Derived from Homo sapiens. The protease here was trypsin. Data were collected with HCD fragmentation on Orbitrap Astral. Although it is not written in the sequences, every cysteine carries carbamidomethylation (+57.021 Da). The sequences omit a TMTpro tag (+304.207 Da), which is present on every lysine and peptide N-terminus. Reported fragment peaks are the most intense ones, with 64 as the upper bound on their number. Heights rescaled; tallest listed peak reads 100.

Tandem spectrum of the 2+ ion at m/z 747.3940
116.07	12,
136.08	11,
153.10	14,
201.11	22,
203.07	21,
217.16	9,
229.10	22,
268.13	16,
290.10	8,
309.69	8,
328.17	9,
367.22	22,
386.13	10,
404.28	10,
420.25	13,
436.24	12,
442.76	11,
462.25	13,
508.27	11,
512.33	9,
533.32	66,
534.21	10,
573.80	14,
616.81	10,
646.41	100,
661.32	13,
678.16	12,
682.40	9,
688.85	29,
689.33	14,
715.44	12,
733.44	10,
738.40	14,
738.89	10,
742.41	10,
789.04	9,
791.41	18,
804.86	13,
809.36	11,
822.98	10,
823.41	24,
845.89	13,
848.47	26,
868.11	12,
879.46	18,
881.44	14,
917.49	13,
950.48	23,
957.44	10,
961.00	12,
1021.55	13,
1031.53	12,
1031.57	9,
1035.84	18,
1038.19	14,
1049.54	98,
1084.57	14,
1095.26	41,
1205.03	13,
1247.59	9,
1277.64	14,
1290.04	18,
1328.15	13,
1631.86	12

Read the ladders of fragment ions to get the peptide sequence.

Precursor at m/z 747.3940 and 2+, hence neutral mass 1492.773 Da.

b ions in order from the N-terminus, measured from a proton (1.007):
b1 420.25: +419.24 = D with the terminal +304.21
b2 533.32: +113.07 = L/I
b3 646.41: +113.09 = L/I
b4 733.44: +87.03 = S
b5 848.47: +115.03 = D
b7 1049.54: +201.07 = possibly N + S (order not shown)
b9 1277.64: +228.10 = possibly D + L/I, or E + V, or M + P, or N + N (order not shown)
From the last b ion to the whole peptide (MH+ - H2O): 198.13 = a gap consistent with V + V

These steps get as far as DLLSD<201.07><228.10><198.13>, leaving the gaps open. L = Leu or Ile.

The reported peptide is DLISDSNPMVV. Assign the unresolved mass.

SN accounts for the 201.07 gap (calc. 201.075).
PM accounts for the 228.10 gap (calc. 228.093).
VV accounts for the 198.13 gap (calc. 198.137).
Peptide mass: 1492.777 Da (calculated).

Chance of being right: 99%
Marked peaks: {"646.41": "b3", "1049.54": "b7", "533.32": "b2", "848.47": "b5", "1277.64": "b9", "738.40": "prec-H2O++", "420.25": "b1", "917.49": "b6-H2O", "1021.55": "a7", "1031.53": "b7-H2O", "715.44": "b4-H2O", "738.89": "prec-NH3++", "733.44": "b4", "217.16": "y2", "328.17": "internal PMV"}